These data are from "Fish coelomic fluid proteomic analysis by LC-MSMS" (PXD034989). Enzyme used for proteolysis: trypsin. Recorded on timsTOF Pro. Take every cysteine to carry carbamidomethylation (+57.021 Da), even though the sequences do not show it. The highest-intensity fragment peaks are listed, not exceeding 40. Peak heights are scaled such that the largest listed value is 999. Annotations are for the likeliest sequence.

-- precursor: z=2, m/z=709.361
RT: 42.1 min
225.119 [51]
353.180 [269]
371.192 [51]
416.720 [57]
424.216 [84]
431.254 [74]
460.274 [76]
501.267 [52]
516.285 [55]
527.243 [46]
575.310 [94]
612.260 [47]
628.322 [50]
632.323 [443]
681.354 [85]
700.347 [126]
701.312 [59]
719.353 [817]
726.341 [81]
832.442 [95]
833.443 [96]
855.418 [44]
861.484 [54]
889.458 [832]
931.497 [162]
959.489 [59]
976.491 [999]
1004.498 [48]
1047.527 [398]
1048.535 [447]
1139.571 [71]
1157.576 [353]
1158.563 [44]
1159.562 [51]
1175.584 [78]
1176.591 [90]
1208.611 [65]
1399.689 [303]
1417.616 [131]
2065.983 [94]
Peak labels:
- b2-H2O, 225.119
- b3-H2O, 353.180
- b3, 371.192
- y8 2+, 416.720
- b4-H2O, 424.216
- y4, 460.274
- y6, 632.323
- b7-H2O, 681.354
- precursor-H2O 2+, 700.347
- y7, 719.353
- y8, 832.442
- y8 13C, 833.443
- y9, 889.458
- y10, 976.491
- y11, 1047.527
- y11 13C, 1048.535
- y12-H2O, 1157.576
- y12-NH3, 1158.563
- y12-NH3 13C, 1159.562
- y12, 1175.584
- y12 13C, 1176.591
Likeliest peptide: ELQASGLSGDALEK
Match confidence: high, 99%
Competing matches: none
Modified residues: none
Formula: C59H100N16O24
Theoretical neutral mass: 1416.7096 Da
Measured neutral mass: 1416.707 Da
Order not shown by the fragments: E1-L2, G9-D10, A11-K14